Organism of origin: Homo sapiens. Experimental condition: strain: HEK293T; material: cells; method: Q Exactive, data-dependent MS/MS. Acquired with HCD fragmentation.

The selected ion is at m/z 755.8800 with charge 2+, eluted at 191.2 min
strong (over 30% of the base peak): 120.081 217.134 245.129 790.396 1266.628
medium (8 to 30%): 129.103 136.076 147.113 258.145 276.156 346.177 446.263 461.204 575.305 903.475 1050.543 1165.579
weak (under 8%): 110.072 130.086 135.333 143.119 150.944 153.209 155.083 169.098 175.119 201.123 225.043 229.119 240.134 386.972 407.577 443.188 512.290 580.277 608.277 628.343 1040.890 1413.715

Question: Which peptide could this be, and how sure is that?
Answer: PFTDFLSQEGLEK (0.99)

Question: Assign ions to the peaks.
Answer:
- immonium F, 120.081
- y1-H2O, 129.103
- y1-NH3, 130.086
- y1, 147.113
- LS internal, 201.123
- a2, 217.134
- b2, 245.129
- y2-H2O, 258.145
- y2, 276.156
- b3, 346.177
- b4-H2O, 443.188
- y4, 446.263
- b4, 461.204
- y5, 575.305
- a5, 580.277
- b5, 608.277
- y7, 790.396
- y8, 903.475
- y9, 1050.543
- y10, 1165.579
- y11, 1266.628
- y12, 1413.715

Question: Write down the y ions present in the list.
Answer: y1, y2, y4, y5, y7, y8, y9, y10, y11 and y12.

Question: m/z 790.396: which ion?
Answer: The peak at m/z 790.396 is y7: the last 7 residues (SQEGLEK), charge 1+.

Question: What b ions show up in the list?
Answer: b2, b3, b4 and b5.